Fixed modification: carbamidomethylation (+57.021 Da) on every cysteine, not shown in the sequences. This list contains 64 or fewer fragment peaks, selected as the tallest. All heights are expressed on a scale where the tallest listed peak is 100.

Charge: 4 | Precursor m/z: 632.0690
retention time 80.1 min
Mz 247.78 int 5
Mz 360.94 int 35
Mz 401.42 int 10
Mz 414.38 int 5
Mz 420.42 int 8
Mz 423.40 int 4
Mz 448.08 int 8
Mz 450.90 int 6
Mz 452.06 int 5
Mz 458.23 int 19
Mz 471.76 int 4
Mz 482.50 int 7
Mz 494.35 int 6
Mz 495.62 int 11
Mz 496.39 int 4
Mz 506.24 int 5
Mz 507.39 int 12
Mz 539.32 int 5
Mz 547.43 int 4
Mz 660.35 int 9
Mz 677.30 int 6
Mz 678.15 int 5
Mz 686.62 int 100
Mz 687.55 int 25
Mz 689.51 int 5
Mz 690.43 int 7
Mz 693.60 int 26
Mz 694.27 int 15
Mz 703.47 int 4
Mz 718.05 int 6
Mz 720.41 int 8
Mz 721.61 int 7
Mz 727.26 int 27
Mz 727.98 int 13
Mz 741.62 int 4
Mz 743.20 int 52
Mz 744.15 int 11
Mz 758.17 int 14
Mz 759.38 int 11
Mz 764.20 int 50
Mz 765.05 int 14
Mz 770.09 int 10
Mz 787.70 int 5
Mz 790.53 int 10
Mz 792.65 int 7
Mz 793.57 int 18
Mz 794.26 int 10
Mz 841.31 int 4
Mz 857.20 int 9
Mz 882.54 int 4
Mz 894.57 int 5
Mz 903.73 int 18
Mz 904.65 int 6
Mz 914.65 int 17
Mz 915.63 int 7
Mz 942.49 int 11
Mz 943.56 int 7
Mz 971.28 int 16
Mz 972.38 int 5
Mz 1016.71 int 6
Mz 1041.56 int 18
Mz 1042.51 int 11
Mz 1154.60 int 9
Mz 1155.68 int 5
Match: FAQTHIDEVIIGHTNEPEYRR (99%)
Molecular formula: C111H169N33O35; Calculated monoisotopic mass: 2524.2459 Da; Error: +0.4 ppm; Cleavages seen: 12 of 20
Interpreted peaks: 494.35 -> y3+, 247.78 -> y3++, 720.41 -> y5+, 360.94 -> y5++, 686.62 -> y11++, 458.23 -> y11+++, 743.20 -> y12++, 495.62 -> y12+++, 792.65 -> y13++, 857.20 -> y14++, 914.65 -> y15++, 971.28 -> y16++, 693.60 -> y17+++, 727.26 -> y18+++, 770.09 -> y19+++, 793.57 -> y20+++, 448.08 -> b4+, 942.49 -> b8+, 471.76 -> b8++, 1041.56 -> b9+, 1154.60 -> b10+, 903.73 -> b16++, 1016.71 -> b18++, 943.56 -> b8+ isotope, 1042.51 -> b9+ isotope, 1155.68 -> b10+ isotope

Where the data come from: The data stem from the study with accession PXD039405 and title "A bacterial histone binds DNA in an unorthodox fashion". Conditions of this sample: organism: Bdellovibrio bacteriovorus; material: cells; extract: sucrose gradient top fraction (soluble cytosolic proteins); method: LTQ Orbitrap Velos, CID, 120 min stepped gradient. The sample was digested using trypsin. Fragmentation was carried out by CID. Fragment m/z values are accurate only to about 0.5.